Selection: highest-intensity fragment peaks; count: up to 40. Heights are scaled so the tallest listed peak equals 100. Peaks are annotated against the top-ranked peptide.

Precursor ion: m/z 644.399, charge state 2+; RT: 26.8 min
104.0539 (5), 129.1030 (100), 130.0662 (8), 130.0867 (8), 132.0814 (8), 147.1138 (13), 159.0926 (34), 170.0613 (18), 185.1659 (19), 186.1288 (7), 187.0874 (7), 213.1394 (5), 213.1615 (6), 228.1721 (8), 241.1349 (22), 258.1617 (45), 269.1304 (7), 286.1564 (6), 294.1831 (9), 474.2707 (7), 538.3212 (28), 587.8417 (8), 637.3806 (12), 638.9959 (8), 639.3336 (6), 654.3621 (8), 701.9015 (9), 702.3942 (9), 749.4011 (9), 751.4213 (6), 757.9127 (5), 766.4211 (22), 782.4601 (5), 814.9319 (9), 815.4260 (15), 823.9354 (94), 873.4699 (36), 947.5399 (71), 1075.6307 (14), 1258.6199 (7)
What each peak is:
  147.1138 y1 +K
  294.1831 y2 +F
  637.3806 y5 +PFV
  751.4213 y6 +N
  947.5399 y8 +PV
  474.2707 y8^2
  1075.6307 y9 +K
  538.3212 y9^2
  213.1615 b2 +IV
  129.1030 y1-18
  130.0867 y1-17
  185.1659 a2
  654.3621 internal PVNPFV
Putative peptide: IVKPVNPFVFK
Confidence in the match: 99%
Runners-up: none in contention
Formula: C65H102N14O13 | Calculated monoisotopic mass: 1286.7751 Da | Explained intensity: 42% | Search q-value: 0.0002 | From protein: ABC transporter substrate-binding protein (C3Y92_04315, A0A4P6HIW7)

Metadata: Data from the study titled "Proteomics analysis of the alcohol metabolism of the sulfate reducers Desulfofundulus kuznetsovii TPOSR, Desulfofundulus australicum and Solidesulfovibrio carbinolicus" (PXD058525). Experimental condition: material: cells; genotype: wild type; treatment: electron donor: ethanol; dose: 20 mM; medium: sulfate basal medium with cobalt and vitamin B12; time: mid-exponential phase. Proteolytic enzyme: trypsin. Fragmentation: HCD; instrument: Orbitrap Exploris 480.